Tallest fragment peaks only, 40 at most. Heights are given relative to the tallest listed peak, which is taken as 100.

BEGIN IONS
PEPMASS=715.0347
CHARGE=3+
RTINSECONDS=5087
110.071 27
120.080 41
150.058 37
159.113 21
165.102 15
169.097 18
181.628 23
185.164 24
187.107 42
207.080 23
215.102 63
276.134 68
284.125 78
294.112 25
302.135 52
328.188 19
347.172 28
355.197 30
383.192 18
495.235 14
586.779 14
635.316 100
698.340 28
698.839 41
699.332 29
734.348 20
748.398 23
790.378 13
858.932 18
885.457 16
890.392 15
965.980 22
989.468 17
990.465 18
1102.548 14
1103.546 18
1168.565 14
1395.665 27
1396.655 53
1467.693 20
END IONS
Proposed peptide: LVDVHEVHDLTHLPFSER
P(correct): 0.90
Modifications: none | Calculated mass: 2142.0858 Da | Error: -1.6 ppm | Intensity explained: 24% | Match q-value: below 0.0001 | Order not fixed by the main ion series: L1-V2, H5-T11, P14-R18
Fragment matches: immonium H (110.071) | immonium F (120.080) | a2+ (185.164) | b3+ (328.188) | y5+ (635.316) | y6+ (748.398) | y14++ (858.932) | y7+ (885.457) | y16++ (965.980)

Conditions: Biological source: Arabidopsis thaliana. Recorded for this sample: genotype: DCS2 overexpression (YFP tag); treatment: immunoprecipitation bait DCS2 (YFP tag). Cleavage enzyme: trypsin. Peptides were fragmented with HCD and the spectra were recorded on Orbitrap Fusion.